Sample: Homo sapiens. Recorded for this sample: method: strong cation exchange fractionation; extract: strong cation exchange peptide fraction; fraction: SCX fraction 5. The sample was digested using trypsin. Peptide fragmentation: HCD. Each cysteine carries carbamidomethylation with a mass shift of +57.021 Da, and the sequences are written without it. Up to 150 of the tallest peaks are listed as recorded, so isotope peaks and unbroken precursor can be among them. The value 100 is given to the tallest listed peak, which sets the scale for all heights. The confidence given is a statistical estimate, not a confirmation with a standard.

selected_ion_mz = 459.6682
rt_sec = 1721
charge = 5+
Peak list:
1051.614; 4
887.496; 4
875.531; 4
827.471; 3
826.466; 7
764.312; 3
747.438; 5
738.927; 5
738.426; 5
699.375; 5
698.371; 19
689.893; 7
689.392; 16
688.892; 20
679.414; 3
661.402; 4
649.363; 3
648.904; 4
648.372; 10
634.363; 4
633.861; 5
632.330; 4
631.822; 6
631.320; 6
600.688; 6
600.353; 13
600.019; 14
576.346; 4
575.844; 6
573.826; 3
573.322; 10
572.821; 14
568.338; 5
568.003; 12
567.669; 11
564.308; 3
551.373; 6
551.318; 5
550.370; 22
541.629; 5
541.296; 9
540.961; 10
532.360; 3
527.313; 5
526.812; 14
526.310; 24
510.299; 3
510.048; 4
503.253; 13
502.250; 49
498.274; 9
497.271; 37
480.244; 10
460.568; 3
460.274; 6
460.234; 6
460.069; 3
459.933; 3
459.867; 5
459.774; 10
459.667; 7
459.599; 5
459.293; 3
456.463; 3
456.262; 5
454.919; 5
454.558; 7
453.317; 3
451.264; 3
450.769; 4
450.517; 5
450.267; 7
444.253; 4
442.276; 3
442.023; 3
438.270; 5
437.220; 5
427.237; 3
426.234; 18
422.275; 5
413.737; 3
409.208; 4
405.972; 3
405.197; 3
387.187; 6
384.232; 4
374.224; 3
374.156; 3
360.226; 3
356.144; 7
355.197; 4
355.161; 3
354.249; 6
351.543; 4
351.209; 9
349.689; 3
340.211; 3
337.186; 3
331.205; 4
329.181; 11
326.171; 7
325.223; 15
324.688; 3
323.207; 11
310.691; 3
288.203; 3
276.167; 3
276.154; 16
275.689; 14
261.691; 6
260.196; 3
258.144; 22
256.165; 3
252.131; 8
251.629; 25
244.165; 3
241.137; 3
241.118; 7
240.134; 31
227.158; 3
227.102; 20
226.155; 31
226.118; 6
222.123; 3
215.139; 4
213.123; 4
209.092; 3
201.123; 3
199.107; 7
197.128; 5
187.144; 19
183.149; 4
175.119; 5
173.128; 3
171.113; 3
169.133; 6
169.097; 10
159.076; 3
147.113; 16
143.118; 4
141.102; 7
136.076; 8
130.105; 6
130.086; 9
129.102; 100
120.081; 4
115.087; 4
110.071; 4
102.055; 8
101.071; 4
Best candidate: KEPAAPPKVPEVPKKPVPEEK, 99%
Modified residues: none; Elemental formula: C106H176N26O30; Monoisotopic mass: 2293.3046 Da; Precursor error: +0.0 ppm; Intensity explained: 73%; From protein: Titin (TTN, Q8WZ42); Organism: Homo sapiens; Observed mass: 2293.305 Da
Fragment annotation:
imm. E	102.055
y1-H2O+	129.102
y1-NH3+	130.086
y1-H2O+ isotope	130.105
y1+	147.113
b3-H2O++	169.097
internal VP-CO	169.133
internal VP	197.128
internal EP-CO	199.107
internal EP-H2O	209.092
internal PK	226.155
internal EP	227.102
internal PK isotope	227.158
b2-H2O+	240.134
b2-NH3+	241.118
b2-H2O+ isotope	241.137
y4++	251.629
y4++ isotope	252.131
b2+	258.144
y2+	276.154
internal PPK	323.207
internal PKV	325.223
internal VPE	326.171
b3-H2O+	337.186
y6++	349.689
y9+++	351.209
y9+++ isotope	351.543
internal PKK	354.249
b3+	355.197
internal PEE	356.144
y10+++	384.232
y3-H2O+	387.187
y3+	405.197
b4-NH3+	409.208
y7++	413.737
internal PPKV	422.275
b4+	426.234
b4+ isotope	427.237
b9-NH3++	451.264
internal VPKK	453.317
p-NH3^5	456.262
p-NH3^5 isotope	456.463
p^5	459.667
p^5 isotope	459.867
p^5 2nd isotope	460.069
p^5 3rd isotope	460.274
b5-NH3+	480.244
b5+	497.271
b5+ isotope	498.274
y4+	502.250
y4+ isotope	503.253
y9++	526.310
y9++ isotope	526.812
y9++ 2nd isotope	527.313
internal PKKPV	550.370
internal PKVPE	551.318
internal PKKPV isotope	551.373
b11-NH3++	564.308
y15+++	567.669
y15+++ isotope	568.003
y15+++ 2nd isotope	568.338
b11++	572.821
b11++ isotope	573.322
b11++ 2nd isotope	573.826
y10++	575.844
y10++ isotope	576.346
y16+++	600.019
y16+++ isotope	600.353
y16+++ 2nd isotope	600.688
internal PPKVPE	648.372
internal PEVPKK	679.414
y12++	688.892
y12++ isotope	689.392
y12++ 2nd isotope	689.893
y6+	698.371
y6+ isotope	699.375
y13++	738.426
y13++ isotope	738.927
y7+	826.466
y7+ isotope	827.471
y9+	1051.614